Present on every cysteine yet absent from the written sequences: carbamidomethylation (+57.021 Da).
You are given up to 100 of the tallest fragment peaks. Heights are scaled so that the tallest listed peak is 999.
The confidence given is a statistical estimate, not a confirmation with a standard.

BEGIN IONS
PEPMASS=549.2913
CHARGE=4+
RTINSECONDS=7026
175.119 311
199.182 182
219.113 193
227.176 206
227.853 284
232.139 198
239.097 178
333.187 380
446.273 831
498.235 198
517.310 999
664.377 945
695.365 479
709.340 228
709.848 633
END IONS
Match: RPEDRFPDVASFIFALTGR - 0.90
Modified residues: none | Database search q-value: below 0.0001 | Source protein: Serine/threonine protein kinase (MXAN_0871, Q1DDZ1) | Position in protein: 272-290 | Species: Myxococcus xanthus | Observed mass: 2193.136 Da | Stretches of unproven order: R1-D4, R5-F12
Peak assignments: 175.119 y(1); 232.139 y(2); 333.187 y(3); 446.273 y(4); 517.310 y(5); 664.377 y(6); 498.235 b(4); 709.340 b(12)^2; 219.113 internal-FA

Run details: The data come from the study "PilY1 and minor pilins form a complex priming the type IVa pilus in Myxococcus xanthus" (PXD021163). Organism: Myxococcus xanthus DK 1622. enzyme=trypsin. Instrument = Q Exactive.